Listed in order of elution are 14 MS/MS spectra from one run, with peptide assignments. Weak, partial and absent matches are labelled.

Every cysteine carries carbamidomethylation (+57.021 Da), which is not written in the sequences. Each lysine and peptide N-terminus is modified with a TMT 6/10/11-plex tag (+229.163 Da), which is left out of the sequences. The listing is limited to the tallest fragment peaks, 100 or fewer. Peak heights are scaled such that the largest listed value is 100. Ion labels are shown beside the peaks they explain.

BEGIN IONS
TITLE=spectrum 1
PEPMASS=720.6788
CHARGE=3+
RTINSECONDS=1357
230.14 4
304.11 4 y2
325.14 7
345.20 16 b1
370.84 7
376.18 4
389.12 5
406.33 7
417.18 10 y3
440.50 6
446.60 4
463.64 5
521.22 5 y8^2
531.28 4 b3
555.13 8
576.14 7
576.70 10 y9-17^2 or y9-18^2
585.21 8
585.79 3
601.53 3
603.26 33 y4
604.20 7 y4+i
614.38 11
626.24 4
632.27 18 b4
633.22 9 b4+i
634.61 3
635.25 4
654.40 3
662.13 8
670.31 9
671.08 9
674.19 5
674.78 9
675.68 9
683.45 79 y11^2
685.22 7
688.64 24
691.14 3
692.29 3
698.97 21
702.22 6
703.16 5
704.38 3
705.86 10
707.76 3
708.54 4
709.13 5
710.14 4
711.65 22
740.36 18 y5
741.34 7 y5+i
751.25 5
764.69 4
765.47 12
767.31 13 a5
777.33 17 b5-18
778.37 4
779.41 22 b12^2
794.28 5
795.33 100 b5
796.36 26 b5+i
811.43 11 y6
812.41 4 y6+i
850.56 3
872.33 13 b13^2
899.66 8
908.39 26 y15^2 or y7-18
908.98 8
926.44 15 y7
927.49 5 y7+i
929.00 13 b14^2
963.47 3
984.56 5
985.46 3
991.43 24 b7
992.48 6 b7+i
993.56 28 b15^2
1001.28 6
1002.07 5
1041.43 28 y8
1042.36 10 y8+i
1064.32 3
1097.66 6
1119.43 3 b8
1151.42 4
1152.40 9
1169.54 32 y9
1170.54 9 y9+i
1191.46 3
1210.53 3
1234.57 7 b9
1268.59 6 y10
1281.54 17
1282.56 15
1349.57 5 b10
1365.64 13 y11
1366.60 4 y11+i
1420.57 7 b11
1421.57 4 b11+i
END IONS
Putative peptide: N[+0.9840]GETYPVQDDAHWLER
How sure: secure
Other contenders: -
Elemental formula: C92[13C]4H139N24[15N]O32
Monoisotopic mass: 2159.0123 Da

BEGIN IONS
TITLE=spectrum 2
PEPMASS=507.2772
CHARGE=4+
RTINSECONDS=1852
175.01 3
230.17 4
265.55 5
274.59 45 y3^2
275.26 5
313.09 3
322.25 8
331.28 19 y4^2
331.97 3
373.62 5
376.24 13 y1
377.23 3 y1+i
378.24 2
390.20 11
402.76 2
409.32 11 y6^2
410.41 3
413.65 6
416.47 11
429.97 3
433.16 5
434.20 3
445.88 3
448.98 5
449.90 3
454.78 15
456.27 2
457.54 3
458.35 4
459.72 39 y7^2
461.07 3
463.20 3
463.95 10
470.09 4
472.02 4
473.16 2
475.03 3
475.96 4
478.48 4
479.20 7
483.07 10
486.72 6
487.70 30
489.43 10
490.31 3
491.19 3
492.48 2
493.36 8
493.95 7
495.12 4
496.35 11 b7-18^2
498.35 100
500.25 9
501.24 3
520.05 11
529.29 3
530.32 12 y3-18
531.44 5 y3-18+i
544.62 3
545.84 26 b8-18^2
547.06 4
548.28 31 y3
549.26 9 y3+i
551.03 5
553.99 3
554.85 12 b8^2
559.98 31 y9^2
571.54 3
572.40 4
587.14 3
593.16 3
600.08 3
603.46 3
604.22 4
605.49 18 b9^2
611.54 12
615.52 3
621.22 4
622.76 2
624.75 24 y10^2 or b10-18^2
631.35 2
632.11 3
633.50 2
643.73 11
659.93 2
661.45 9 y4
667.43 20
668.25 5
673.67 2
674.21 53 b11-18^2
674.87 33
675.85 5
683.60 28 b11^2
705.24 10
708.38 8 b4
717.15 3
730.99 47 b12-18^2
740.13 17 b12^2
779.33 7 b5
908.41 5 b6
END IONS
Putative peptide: AYEDAETVTGVIN[+0.9840]GK
How sure: secure
Other contenders: -
Elemental formula: C83[13C]8H146N18[15N]2O31
Monoisotopic mass: 2025.0672 Da

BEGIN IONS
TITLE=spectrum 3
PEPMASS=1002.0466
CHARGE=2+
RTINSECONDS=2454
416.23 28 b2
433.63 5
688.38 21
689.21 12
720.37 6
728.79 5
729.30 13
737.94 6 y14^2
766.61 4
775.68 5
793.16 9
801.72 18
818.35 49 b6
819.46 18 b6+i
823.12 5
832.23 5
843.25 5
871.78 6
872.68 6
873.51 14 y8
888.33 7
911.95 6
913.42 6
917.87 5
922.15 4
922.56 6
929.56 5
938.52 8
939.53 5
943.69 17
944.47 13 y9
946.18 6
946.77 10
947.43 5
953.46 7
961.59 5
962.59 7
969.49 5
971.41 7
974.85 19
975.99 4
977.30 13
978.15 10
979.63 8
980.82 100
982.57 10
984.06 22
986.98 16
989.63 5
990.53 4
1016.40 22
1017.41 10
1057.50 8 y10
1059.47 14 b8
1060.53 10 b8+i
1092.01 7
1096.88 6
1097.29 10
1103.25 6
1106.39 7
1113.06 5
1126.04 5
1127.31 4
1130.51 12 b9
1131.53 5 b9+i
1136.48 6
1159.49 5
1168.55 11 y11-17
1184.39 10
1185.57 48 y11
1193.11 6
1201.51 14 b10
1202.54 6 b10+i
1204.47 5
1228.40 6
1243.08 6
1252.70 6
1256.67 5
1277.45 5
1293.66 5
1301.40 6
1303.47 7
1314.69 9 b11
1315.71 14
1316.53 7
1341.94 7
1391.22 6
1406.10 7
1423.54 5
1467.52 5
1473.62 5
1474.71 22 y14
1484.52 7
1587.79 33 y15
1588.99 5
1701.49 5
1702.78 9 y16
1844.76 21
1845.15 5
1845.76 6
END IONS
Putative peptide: ADISSDQIAAIGITNQ[+0.9840]R
How sure: uncertain
Other contenders: ADISSDQIAAIGITN[+0.9840]QR [outside chance]
The peaks do not settle the modification site.

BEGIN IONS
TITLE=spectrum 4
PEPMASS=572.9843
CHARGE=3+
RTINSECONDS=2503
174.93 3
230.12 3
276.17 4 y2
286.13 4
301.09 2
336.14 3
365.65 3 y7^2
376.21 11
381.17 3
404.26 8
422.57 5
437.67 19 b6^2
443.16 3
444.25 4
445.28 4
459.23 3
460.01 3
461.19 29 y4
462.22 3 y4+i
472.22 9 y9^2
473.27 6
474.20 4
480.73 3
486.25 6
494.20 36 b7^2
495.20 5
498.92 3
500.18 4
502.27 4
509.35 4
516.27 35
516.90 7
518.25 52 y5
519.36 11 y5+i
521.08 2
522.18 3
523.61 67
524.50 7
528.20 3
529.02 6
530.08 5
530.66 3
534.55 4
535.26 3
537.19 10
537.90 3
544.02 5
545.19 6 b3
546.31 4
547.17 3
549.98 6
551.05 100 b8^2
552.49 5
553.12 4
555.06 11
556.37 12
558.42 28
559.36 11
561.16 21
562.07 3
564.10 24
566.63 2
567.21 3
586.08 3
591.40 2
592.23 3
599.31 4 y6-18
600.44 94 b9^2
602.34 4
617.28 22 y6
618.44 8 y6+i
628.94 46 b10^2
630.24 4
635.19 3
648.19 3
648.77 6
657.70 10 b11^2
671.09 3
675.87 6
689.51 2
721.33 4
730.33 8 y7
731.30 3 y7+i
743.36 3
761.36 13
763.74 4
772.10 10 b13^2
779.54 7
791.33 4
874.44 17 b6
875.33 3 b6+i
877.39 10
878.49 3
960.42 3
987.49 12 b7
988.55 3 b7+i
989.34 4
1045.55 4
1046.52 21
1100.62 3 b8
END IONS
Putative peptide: SDIDDVILVGGQTR
How sure: secure
Other contenders: -
Elemental formula: C70[13C]4H126N19[15N]O26
Monoisotopic mass: 1715.9257 Da

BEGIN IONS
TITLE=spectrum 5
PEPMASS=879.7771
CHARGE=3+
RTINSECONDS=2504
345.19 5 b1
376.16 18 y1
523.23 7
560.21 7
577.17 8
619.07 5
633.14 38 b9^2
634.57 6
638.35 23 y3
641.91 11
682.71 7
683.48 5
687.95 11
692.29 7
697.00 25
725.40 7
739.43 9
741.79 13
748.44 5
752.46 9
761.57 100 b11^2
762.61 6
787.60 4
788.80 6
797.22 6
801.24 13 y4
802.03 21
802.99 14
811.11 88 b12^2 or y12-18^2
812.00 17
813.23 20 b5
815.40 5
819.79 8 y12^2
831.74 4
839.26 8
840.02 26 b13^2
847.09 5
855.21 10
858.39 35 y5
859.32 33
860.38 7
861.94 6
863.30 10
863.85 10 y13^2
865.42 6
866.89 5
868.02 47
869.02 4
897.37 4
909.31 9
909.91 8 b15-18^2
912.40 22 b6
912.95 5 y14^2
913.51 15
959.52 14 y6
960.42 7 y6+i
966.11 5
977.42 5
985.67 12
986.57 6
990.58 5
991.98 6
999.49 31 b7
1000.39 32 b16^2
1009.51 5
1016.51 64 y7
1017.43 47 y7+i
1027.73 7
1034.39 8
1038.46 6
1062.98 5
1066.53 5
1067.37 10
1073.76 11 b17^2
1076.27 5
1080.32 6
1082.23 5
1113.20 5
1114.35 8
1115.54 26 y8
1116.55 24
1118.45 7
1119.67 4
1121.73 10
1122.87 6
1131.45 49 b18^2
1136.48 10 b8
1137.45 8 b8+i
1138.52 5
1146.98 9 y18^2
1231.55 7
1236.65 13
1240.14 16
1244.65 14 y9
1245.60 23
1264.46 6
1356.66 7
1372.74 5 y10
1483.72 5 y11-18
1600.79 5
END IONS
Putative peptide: DGYTFVSHQ[+0.9840]QEVGTGYFDK
How sure: uncertain
Other contenders: DGYTFVSHQQ[+0.9840]EVGTGYFDK [outside chance]
The peaks do not settle the modification site.

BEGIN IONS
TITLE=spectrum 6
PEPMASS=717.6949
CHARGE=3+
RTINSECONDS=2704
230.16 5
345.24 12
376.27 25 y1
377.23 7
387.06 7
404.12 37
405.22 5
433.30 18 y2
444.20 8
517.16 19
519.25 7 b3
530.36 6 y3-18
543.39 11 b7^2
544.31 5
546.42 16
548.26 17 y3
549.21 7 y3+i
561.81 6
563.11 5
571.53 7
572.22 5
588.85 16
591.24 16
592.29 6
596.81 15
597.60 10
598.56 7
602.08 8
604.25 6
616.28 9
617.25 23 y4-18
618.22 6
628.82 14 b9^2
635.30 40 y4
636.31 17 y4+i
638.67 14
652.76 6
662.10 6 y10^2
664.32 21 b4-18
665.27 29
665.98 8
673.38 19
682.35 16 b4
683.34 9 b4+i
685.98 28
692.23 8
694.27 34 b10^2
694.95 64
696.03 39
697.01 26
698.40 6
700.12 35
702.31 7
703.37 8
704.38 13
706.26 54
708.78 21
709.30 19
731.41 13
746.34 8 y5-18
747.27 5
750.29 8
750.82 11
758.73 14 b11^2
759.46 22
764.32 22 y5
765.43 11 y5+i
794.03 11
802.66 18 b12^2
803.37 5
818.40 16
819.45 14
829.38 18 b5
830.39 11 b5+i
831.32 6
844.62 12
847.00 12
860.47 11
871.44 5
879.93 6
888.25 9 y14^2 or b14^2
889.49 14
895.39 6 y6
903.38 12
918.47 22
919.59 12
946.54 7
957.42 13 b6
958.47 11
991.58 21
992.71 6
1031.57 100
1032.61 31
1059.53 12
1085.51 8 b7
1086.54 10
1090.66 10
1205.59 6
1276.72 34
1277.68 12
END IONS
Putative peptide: FAAYFQQGNMESN[+0.9840]GK
How sure: secure
Other contenders: -
Elemental formula: C90[13C]8H145N21[15N]2O29S
Monoisotopic mass: 2150.0508 Da

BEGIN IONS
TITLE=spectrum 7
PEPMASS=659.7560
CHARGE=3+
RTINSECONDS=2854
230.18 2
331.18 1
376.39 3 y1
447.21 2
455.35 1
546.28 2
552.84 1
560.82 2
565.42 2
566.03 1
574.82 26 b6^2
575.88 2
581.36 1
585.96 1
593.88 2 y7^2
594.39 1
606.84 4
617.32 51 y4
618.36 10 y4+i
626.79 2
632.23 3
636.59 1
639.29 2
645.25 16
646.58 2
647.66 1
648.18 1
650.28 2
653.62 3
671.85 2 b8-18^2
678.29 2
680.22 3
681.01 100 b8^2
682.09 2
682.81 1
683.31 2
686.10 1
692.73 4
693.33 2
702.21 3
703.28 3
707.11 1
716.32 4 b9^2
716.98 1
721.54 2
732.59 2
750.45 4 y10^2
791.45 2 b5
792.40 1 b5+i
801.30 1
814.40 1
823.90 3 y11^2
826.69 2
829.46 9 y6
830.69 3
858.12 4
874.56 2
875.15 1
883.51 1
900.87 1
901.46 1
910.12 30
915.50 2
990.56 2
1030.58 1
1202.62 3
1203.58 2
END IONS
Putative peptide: TFSIIKPN[+0.9840]AVAK
How sure: secure
Other contenders: -
Elemental formula: C84[13C]12H160N17[15N]3O23
Monoisotopic mass: 1976.2279 Da

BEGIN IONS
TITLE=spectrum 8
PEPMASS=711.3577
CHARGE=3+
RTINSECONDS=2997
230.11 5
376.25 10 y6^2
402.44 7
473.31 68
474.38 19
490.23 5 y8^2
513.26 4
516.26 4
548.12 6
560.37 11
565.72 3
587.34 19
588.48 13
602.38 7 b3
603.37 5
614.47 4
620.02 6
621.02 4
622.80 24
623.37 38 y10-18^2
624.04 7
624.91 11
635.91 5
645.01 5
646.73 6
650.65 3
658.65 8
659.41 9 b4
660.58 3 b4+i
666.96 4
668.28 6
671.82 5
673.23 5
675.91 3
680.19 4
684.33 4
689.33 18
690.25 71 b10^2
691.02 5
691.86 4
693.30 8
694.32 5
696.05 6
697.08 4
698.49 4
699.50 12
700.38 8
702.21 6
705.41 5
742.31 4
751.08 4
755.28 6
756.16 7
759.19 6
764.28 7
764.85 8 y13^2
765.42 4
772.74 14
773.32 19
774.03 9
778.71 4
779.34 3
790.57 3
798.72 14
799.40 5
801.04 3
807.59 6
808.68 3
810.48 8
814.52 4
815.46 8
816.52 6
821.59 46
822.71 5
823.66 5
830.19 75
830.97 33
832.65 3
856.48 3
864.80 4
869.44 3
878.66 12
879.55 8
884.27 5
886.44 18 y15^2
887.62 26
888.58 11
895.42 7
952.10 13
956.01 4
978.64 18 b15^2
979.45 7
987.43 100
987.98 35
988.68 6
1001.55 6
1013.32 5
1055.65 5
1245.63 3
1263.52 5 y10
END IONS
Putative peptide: ESRGAHQRLDEGCTER isolated at M+2
How sure: secure
Other contenders: -
Elemental formula: C81[13C]4H141N30[15N]O31S
Monoisotopic mass: 2129.0235 Da

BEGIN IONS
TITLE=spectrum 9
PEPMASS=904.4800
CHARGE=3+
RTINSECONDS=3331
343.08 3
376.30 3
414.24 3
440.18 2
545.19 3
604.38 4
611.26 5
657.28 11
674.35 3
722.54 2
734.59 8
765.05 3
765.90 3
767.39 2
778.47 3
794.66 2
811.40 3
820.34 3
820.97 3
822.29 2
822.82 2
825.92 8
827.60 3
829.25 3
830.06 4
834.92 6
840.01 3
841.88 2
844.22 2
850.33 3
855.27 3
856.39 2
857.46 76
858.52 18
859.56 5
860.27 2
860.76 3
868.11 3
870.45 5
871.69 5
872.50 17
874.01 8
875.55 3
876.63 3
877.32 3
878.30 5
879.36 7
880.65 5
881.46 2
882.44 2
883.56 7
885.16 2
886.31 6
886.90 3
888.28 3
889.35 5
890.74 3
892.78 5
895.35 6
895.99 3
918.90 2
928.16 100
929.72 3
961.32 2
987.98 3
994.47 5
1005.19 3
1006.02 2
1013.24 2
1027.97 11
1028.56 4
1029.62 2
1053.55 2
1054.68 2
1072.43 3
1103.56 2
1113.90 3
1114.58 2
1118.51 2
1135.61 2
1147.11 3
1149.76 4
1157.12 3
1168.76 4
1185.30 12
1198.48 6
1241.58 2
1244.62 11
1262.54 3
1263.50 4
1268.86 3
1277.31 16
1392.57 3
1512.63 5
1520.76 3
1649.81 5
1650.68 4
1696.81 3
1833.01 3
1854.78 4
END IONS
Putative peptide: no confident match

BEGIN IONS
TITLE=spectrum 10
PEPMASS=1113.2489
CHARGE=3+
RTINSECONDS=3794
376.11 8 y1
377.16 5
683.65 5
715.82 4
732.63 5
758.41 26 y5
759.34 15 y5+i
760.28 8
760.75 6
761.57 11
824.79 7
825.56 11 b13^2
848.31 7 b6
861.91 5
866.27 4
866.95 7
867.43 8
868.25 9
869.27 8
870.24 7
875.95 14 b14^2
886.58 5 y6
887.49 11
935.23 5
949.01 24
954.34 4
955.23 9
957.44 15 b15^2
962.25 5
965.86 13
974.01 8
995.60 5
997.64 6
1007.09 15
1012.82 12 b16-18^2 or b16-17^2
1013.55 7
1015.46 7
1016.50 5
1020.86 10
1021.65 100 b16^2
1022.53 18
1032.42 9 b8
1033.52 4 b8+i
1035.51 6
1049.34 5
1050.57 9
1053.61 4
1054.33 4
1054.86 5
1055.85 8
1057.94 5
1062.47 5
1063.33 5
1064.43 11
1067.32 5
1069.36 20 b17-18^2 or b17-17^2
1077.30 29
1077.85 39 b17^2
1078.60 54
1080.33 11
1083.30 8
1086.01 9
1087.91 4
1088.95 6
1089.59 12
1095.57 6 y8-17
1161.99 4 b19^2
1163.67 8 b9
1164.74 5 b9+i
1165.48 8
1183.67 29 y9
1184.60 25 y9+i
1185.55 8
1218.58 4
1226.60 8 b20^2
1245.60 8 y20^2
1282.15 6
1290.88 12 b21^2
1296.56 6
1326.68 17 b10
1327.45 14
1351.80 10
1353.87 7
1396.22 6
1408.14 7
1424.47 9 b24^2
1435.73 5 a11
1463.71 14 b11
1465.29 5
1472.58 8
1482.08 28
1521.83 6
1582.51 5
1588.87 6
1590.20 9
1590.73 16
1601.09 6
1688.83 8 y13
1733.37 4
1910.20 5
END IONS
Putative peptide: QAYGQALAMYHGQ[+0.9840]TYQIAPEQPLGDK
How sure: favoured
Other contenders: -

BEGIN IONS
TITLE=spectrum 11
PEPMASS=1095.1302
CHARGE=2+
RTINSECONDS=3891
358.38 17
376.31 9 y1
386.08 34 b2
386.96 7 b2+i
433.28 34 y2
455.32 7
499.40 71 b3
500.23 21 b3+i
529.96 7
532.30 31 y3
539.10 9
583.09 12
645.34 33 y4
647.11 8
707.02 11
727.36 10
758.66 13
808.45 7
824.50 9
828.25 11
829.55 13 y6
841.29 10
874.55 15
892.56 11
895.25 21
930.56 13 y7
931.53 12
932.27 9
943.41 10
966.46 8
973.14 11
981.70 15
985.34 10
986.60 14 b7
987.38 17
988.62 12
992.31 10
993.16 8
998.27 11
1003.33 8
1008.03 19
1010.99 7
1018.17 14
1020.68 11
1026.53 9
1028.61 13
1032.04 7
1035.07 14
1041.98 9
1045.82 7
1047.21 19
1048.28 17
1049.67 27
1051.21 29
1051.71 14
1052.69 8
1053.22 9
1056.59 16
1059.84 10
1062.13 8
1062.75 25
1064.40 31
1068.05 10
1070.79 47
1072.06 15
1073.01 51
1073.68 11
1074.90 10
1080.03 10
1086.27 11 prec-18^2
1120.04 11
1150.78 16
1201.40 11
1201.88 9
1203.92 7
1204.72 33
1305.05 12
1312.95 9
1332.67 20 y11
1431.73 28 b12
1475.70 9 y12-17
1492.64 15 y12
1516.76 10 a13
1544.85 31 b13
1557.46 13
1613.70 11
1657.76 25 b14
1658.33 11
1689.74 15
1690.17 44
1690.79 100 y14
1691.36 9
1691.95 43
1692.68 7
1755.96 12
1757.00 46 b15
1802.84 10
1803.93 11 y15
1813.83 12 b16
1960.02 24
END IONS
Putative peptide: GVLPTCQ[+0.9840]DTGTAIIVGK
How sure: probable
Other contenders: -
Elemental formula: C90[13C]8H167N21[15N]2O30S
Monoisotopic mass: 2188.2179 Da

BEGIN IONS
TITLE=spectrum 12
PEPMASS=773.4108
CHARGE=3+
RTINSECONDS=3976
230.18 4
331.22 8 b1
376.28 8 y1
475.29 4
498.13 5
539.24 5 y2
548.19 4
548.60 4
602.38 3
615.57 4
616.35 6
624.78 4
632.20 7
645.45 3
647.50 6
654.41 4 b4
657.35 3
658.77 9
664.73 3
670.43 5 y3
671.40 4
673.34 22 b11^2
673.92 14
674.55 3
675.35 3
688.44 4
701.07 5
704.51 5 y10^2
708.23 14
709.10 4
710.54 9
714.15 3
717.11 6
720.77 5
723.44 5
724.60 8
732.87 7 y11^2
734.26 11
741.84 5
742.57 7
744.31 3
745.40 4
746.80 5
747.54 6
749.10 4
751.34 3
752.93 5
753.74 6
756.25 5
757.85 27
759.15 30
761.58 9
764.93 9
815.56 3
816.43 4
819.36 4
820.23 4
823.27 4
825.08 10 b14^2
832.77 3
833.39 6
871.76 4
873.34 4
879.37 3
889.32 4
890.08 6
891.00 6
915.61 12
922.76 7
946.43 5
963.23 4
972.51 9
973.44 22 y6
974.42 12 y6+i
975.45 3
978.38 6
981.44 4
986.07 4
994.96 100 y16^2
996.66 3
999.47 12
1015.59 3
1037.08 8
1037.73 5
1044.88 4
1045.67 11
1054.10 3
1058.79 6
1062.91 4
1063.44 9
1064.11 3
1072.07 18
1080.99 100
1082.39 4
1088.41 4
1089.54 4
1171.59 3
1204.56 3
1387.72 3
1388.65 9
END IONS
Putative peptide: TPLIISGPAEDSSEMYK, carrying a sodium ion in place of a proton (+21.982 Da) at an undetermined site
How sure: probable
Other contenders: -

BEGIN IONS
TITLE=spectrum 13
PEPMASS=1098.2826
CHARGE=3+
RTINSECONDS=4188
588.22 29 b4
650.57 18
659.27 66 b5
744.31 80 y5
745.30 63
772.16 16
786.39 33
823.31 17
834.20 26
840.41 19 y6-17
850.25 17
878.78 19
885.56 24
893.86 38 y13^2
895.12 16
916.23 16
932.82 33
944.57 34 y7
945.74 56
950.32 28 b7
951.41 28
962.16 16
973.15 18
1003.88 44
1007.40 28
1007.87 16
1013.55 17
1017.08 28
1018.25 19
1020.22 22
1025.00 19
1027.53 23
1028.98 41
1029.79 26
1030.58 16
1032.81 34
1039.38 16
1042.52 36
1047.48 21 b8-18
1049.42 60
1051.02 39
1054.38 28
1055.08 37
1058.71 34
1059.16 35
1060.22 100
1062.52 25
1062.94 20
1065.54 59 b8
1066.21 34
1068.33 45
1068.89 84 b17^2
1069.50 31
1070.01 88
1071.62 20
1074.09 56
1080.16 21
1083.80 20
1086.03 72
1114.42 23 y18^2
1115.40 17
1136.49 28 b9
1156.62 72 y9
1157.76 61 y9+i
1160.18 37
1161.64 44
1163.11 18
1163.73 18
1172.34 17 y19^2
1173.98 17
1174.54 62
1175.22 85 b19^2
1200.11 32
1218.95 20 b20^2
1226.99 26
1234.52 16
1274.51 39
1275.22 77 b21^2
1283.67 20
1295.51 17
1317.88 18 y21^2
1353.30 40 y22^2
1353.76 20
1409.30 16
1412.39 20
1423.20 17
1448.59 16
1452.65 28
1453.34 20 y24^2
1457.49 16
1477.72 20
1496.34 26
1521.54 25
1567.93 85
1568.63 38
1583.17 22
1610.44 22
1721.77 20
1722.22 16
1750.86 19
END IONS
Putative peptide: SASLAYQN[+0.9840]AVTAVSEGKPDSIPAAEK
How sure: favoured
Other contenders: SASLAYQ[+0.9840]NAVTAVSEGKPDSIPAAEK [outside chance]

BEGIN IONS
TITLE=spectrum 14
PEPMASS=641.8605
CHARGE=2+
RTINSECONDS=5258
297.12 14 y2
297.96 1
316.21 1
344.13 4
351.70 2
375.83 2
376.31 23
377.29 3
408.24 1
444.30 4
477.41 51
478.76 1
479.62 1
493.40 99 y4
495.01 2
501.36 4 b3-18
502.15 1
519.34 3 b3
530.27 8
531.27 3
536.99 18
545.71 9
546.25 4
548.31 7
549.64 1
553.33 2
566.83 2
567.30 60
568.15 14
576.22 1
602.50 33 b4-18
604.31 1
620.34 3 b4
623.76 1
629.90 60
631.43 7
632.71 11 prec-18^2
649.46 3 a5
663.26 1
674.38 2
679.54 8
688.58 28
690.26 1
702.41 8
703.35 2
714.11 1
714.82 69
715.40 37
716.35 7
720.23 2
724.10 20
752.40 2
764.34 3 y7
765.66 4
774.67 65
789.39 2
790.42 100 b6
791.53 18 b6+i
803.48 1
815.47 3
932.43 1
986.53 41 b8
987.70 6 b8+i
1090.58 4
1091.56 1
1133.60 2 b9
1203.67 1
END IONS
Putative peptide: AFATGLPVFM
How sure: secure
Other contenders: -
Elemental formula: C59[13C]4H96N11[15N]O14S
Monoisotopic mass: 1281.6994 Da

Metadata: Material from Escherichia coli was analysed. The study tests how a high-abundance recombinant protein (BSA) interferes with quantification of E. coli host cell proteins in TMT-multiplexed carrier-proteome experiments. It compares MS2 and MS3 (SPS with real-time search) acquisition methods and introduces an interference detection channel to flag co-isolation and co-fragmentation. Conditions of this sample: strain: DH5-alpha; material: cell lysate digest; medium: LB broth. Digestion enzyme: trypsin. Spectra from Orbitrap Fusion, fragmentation method CID. Fragment m/z values are accurate only to about 0.5.